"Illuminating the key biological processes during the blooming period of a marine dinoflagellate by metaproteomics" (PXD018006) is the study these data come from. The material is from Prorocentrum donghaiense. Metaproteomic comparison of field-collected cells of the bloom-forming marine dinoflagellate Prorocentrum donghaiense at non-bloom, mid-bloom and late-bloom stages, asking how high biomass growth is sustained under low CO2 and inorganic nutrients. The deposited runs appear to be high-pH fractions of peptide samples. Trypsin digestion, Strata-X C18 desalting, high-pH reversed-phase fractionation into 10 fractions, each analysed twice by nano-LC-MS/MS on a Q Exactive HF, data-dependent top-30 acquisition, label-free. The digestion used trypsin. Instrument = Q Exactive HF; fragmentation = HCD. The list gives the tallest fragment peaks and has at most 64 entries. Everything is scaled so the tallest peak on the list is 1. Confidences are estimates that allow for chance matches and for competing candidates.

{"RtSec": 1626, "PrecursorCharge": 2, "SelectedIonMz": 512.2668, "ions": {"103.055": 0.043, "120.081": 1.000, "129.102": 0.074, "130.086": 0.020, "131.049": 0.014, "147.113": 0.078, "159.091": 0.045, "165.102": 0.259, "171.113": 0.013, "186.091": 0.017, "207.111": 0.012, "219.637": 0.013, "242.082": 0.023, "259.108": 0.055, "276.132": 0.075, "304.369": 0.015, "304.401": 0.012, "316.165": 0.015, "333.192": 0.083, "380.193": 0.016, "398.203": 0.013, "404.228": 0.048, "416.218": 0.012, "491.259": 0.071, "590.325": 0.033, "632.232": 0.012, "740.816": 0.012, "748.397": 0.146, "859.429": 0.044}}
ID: FQGTVSAWK [secure, 99%]
Modifications: none | Formula: C48H70N12O13 | Error: +0.5 ppm | Explained intensity: 79% | Protein match: RRM domain-containing protein (PCOR1329_LOCUS28560, A0ABN9SEB3) | Location: 967-975 | Order taken from the database: F1-Q2, G3-T4
Fragment assignments: imm(F) at 120.081; y1-H2O at 129.102; y1-NH3 at 130.086; y1 at 147.113; imm(W) at 159.091; b2-NH3 at 259.108; b2 at 276.132; y2-NH3 at 316.165; y2 at 333.192; y3 at 404.228; y4 at 491.259; y5 at 590.325; y7 at 748.397; y8-NH3 at 859.429